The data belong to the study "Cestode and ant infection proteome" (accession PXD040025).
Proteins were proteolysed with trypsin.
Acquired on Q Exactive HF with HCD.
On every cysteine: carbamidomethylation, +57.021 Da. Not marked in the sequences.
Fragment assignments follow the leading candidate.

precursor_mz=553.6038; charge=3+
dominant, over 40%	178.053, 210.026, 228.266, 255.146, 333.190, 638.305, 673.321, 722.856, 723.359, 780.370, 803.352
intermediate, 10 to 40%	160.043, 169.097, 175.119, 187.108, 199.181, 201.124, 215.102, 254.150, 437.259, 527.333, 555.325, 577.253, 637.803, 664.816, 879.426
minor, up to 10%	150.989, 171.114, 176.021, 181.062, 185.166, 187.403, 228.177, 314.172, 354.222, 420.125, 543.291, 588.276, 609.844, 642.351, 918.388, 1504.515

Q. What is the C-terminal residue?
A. Arginine (R)

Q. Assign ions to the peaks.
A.
  171.114 internal VA
  175.119 y(1)
  187.108 a(2)
  201.124 internal SL
  215.102 b(2)
  314.172 b(3)
  333.190 y(3)
  577.253 y(5)
  637.803 y(11)^2+
  638.305 y(11)^2+ isotope
  673.321 y(12)^2+
  722.856 y(13)^2+
  723.359 y(13)^2+ isotope
  780.370 y(14)^2+
  803.352 y(7)
  918.388 y(8)

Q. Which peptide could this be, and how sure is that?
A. VDVASLRDPEEDSAR
Confidence: firm, 99%
Runners-up: none found

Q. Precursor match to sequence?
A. The expected m/z is 553.6042, making the error -0.7 ppm.

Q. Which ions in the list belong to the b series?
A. b2 and b3.

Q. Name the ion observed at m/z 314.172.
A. m/z 314.172, ion b(3), the first 3 residues (VDV), charge 1+.

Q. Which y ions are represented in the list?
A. y1, y3, y5, y7, y8, y11, y12, y13 and y14.